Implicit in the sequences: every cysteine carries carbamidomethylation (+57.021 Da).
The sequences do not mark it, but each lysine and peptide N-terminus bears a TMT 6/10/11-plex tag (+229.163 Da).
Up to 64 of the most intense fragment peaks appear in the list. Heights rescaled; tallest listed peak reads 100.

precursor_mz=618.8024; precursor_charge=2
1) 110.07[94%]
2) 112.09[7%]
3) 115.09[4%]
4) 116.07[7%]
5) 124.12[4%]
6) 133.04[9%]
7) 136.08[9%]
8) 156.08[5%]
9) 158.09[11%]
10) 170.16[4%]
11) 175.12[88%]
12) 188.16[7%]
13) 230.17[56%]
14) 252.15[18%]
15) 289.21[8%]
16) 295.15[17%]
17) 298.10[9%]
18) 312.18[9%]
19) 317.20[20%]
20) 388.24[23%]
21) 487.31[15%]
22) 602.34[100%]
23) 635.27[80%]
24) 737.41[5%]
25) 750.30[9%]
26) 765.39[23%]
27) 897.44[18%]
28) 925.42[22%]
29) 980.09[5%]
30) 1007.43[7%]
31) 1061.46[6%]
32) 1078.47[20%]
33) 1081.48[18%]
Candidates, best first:
1. SAVDYCHR	confident
PTMs: only the fixed ones; Precursor error: -1.4 ppm; Bond coverage: 7 of 7; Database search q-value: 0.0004; Protein: 5'-AMP-activated protein kinase catalytic subunit alpha-2 (PRKAA2, P54646); Position in protein: 125-132; Protein's organism: Homo sapiens; Measured neutral mass: 1235.590 Da; Cleavage: one end was not made by the enzyme; Residues whose order the peaks leave open: none
Ion assignments:
1) 110.07[94%] <imm. H>
2) 112.09[7%] <imm. R-NH3>
3) 115.09[4%] <?>
4) 116.07[7%] <?>
5) 124.12[4%] <?>
6) 133.04[9%] <imm. C(cam)>
7) 136.08[9%] <imm. Y>
8) 156.08[5%] <?>
9) 158.09[11%] <y(1)-NH3>
10) 170.16[4%] <?>
11) 175.12[88%] <y(1)>
12) 188.16[7%] <?>
13) 230.17[56%] <intact tag>
14) 252.15[18%] <?>
15) 289.21[8%] <a(1)>
16) 295.15[17%] <y(2)-NH3>
17) 298.10[9%] <internal-CH>
18) 312.18[9%] <y(2)>
19) 317.20[20%] <b(1)>
20) 388.24[23%] <b(2)>
21) 487.31[15%] <b(3)>
22) 602.34[100%] <b(4)>
23) 635.27[80%] <y(4)>
24) 737.41[5%] <?>
25) 750.30[9%] <y(5)>
26) 765.39[23%] <b(5)>
27) 897.44[18%] <a(6)>
28) 925.42[22%] <b(6)>
29) 980.09[5%] <?>
30) 1007.43[7%] <?>
31) 1061.46[6%] <?>
32) 1078.47[20%] <?>
33) 1081.48[18%] <?>

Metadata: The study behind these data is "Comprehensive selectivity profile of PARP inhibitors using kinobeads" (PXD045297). The origin of the sample is Homo sapiens. The sample: material: lysate mix of HEK293, K-562, HepG2 cells and placenta; method: kinobeads pull-down, TMT labelled. Proteolysis was carried out with trypsin.